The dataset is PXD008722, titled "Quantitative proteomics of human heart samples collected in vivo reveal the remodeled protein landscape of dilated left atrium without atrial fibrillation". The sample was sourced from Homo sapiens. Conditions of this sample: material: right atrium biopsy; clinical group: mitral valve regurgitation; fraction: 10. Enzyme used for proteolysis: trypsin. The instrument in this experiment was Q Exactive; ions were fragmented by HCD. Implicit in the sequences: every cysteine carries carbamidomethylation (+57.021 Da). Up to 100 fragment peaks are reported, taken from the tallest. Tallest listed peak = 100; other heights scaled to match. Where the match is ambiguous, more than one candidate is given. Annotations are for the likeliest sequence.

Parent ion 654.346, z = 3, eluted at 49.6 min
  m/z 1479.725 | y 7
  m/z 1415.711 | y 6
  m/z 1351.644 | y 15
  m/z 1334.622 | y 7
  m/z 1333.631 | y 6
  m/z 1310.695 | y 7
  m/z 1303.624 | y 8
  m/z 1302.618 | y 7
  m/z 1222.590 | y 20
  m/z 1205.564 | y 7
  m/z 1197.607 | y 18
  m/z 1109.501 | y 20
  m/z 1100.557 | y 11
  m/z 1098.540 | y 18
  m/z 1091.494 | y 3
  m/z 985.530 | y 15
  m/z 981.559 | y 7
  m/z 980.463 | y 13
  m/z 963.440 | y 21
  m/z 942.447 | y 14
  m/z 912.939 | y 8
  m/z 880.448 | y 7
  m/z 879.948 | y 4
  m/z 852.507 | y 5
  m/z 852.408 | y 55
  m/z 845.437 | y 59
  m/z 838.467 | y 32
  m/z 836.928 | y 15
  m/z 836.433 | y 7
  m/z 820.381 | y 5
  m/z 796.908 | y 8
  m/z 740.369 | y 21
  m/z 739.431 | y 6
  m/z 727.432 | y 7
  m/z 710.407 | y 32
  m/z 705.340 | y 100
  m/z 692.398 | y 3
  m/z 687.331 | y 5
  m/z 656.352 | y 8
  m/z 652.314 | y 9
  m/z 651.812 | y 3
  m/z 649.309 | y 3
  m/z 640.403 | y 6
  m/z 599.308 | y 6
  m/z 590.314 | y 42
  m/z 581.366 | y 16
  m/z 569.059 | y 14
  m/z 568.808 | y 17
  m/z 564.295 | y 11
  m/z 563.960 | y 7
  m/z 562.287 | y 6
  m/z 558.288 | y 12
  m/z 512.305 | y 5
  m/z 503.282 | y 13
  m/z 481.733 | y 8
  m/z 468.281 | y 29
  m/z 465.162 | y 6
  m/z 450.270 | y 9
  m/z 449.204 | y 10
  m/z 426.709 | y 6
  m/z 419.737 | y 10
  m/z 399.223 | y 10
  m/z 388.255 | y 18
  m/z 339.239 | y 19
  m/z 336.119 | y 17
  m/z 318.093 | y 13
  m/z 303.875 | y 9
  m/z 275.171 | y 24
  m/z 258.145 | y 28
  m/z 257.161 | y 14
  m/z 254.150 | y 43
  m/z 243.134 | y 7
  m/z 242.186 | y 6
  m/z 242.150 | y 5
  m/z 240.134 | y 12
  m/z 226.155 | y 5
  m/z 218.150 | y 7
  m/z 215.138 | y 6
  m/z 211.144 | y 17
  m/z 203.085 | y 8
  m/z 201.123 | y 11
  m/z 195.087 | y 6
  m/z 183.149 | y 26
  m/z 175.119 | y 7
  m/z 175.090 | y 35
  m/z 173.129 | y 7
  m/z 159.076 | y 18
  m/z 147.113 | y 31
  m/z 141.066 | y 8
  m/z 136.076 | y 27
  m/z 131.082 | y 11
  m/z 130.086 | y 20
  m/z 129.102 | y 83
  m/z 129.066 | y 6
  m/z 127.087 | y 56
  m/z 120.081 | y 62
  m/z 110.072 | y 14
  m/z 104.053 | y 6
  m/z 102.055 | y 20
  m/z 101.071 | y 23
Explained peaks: immonium Q (101.071), immonium E (102.055), immonium F (120.081), y(1)-H2O+ (129.102), y(1)-NH3+ (130.086), a(2)+ (131.082), b(2)-H2O+ (141.066), y(1)+ (147.113), b(2)+ (159.076), internal-SI-CO (173.129), internal-IP-CO (183.149), internal-SI (201.123), internal-IP (211.144), internal-EL-CO (215.138), internal-IQ (242.150), internal-LK (242.186), internal-EL (243.134), b(3)-H2O+ (254.150), y(2)-H2O+ (257.161), y(2)-NH3+ (258.145), y(2)+ (275.171), internal-N[Deamidated]SD (318.093), internal-PLK (339.239), y(3)+ (388.255), y(7)++ (426.709), internal-FN[Deamidated]SD (465.162), internal-PLKE (468.281), y(8)-H2O++ (481.733), y(4)+ (503.282), y(14)+++ (563.960), y(14)+++ 13C (564.295), internal-PLKEL (581.366), y(5)+ (590.314), y(6)-H2O+ (687.331), y(6)+ (705.340), internal-PLKELE (710.407), b(7)+ (739.431), y(12)++ (740.369), y(13)++ (796.908), y(14)-H2O++ (836.433), y(14)-NH3++ (836.928), y(14)++ (845.437), y(7)+ (852.408), y(8)-NH3+ (963.440), y(8)+ (980.463), b(9)+ (981.559), y(9)-H2O+ (1091.494), y(9)+ (1109.501), y(10)-NH3+ (1205.564), y(10)+ (1222.590), y(11)-H2O+ (1333.631), y(11)-NH3+ (1334.622), y(11)+ (1351.644), y(12)+ (1479.725)
Proposed sequence: ASIPLKELEQFN[Deamidated]SDIQK (very high, 99%)
Mods: deamidation on N12 | Calculated monoisotopic mass: 1960.0153 Da | Intensity explained: 68% | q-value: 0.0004 | Protein match: Dystrophin (DMD, P11532) | Protein positions: 1776-1792 | Organism: Homo sapiens | Neutral mass: 1960.016 Da | Stretches of unproven order: A1-S2